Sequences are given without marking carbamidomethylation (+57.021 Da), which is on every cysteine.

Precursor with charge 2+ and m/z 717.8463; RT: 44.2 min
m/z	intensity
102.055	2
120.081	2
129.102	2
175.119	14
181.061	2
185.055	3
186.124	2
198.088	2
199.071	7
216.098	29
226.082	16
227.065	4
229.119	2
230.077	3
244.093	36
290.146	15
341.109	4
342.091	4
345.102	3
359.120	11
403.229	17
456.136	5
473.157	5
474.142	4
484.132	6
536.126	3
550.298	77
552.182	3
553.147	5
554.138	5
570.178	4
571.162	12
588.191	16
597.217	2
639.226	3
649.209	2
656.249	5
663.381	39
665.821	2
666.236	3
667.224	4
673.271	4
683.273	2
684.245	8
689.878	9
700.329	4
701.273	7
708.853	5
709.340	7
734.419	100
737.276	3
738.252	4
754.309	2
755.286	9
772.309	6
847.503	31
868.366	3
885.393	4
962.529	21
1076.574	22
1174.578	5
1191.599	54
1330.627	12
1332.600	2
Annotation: 102.055 imm E | 120.081 imm F | 175.119 y1 | 216.098 a2 | 226.082 b2-H2O | 227.065 b2-NH3 | 229.119 int(DI) | 230.077 int(DN) | 244.093 b2 | 290.146 y2 | 341.109 b3-H2O | 342.091 b3-NH3 | 345.102 int(DND) | 359.120 b3 | 403.229 y3 | 456.136 b4-NH3 | 473.157 b4 | 550.298 y4 | 570.178 b5-H2O | 571.162 b5-NH3 | 588.191 b5 | 663.381 y5 | 684.245 b6-NH3 | 701.273 b6 | 734.419 y6 | 755.286 b7-NH3 | 772.309 b7 | 847.503 y7 | 868.366 b8-NH3 | 885.393 b8 | 962.529 y8 | 1076.574 y9 | 1174.578 y10-NH3 | 1191.599 y10
Putative peptide: NEDNDIAIFIDR
P(correct): 99%
Not ruled out: none
Formula: C61H95N17O23 | Precursor mass error: -0.4 ppm | Explained intensity: 83% | Cleavages seen: 10 of 11 | Precursor neutral mass: 1433.678 Da | Stretches of unproven order: N1-E2

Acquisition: Fragment ions were generated by HCD. These are synthetic peptides, not a digest.